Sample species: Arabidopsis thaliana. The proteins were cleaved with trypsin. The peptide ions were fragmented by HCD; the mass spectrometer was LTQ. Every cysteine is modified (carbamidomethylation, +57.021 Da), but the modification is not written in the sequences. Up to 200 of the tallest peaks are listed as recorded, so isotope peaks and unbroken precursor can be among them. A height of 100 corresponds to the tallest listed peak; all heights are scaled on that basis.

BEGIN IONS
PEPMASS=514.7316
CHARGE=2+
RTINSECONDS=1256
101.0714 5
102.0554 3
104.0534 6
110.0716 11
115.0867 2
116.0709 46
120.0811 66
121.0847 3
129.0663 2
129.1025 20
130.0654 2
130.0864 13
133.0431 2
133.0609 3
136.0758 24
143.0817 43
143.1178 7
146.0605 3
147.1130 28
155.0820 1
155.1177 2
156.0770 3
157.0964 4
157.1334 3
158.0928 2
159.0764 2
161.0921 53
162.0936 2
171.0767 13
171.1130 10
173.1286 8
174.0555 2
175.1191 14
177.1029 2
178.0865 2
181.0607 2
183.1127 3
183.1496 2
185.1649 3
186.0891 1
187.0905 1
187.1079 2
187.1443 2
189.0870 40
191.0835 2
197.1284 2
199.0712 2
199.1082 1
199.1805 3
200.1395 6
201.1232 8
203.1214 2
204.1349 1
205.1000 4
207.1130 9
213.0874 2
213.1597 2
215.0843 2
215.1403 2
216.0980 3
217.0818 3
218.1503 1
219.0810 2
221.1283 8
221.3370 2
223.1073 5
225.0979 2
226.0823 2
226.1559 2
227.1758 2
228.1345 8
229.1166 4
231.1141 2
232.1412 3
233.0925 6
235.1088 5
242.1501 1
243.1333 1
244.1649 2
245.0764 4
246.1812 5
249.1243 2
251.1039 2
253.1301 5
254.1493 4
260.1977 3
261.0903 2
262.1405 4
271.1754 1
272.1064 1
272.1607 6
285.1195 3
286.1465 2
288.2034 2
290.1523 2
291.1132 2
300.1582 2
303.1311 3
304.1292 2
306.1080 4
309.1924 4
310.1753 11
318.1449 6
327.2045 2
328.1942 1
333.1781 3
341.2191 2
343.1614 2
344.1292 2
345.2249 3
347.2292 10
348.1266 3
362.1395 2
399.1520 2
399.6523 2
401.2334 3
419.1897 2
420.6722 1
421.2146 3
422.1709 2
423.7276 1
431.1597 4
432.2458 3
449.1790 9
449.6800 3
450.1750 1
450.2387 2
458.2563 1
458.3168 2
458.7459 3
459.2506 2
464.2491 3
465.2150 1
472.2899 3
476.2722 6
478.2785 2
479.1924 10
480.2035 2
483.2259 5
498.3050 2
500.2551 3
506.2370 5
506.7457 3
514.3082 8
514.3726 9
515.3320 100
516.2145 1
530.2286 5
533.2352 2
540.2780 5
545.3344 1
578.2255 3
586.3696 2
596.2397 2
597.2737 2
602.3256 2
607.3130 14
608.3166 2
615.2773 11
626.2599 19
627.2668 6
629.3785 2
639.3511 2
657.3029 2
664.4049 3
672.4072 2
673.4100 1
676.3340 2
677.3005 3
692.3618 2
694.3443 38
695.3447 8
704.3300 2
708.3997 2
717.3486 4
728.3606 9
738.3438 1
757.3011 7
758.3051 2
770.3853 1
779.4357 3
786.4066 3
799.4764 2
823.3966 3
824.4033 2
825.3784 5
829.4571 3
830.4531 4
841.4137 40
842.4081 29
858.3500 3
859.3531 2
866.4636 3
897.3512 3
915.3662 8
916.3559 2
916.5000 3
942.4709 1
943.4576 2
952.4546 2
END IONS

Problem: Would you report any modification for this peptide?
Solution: No.

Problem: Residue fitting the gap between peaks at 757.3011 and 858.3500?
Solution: The peaks are 101.0489 apart, matching threonine (T) with residue mass 101.0477.

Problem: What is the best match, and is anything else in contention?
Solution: LGTMFGCDK
Assignment confidence: 99%

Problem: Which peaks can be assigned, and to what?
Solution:
imm(M): 104.05
imm(F): 120.08
imm(F) 13C: 121.08
y1-H2O: 129.10
y1-NH3: 130.09
imm(C(cam)): 133.04
a2: 143.12
y1: 147.11
b2: 171.11
a3: 244.16
b3-H2O: 254.15
y2: 262.14
b3: 272.16
y7-H2O++: 420.67
y3: 422.17
y8-H2O++: 449.18
y8-H2O++ 13C: 449.68
y4: 479.19
y5: 626.26
y5 13C: 627.27
y6: 757.30
y6 13C: 758.31
y7: 858.35
y7 13C: 859.35
y8: 915.37